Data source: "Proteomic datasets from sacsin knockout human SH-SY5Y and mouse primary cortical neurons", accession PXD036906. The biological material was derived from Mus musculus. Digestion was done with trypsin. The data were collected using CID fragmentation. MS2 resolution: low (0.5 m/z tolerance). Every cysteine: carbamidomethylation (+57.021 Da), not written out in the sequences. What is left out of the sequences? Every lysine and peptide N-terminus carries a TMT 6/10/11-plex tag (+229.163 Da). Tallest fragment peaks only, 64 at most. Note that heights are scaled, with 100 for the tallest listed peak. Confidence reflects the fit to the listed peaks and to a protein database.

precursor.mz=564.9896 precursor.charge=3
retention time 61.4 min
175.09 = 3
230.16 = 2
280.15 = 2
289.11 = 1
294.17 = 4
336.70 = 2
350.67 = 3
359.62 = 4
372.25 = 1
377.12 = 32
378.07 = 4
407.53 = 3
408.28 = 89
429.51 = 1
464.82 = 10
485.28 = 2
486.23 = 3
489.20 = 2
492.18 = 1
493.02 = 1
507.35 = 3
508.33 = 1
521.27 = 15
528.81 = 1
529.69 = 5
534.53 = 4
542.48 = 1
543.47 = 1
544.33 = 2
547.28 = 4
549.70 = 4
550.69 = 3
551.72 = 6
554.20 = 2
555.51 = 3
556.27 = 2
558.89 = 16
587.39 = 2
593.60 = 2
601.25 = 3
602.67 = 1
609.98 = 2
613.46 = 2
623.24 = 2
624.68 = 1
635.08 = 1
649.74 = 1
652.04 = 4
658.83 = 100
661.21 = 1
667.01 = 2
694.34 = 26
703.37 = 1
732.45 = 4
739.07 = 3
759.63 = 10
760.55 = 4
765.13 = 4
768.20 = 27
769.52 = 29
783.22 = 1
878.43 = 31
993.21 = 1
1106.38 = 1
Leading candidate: KLDLICDAMR
Match confidence: almost certain
Modifications: only the fixed ones
Chemical formula: C67[13C]8H131N17[15N]2O20S2
Calculated monoisotopic mass: 1691.9468 Da
Mass error: +0.1 ppm
Matched intensity: 69%
Bonds covered: 9 of 9
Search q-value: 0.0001
Taxon: Mus musculus
Neutral mass: 1691.947 Da
Interpreted peaks: [(175.09, "y1"), (294.17, "b1++"), (350.67, "b2++"), (377.12, "y3"), (378.07, "y3 M+1"), (408.28, "b3++"), (464.82, "b4++"), (521.27, "b5++"), (558.89, "precursor-H2O+++"), (601.25, "b6++"), (652.04, "y5"), (658.83, "b7++"), (694.34, "b8++"), (759.63, "b9++"), (765.13, "y6"), (878.43, "y7")]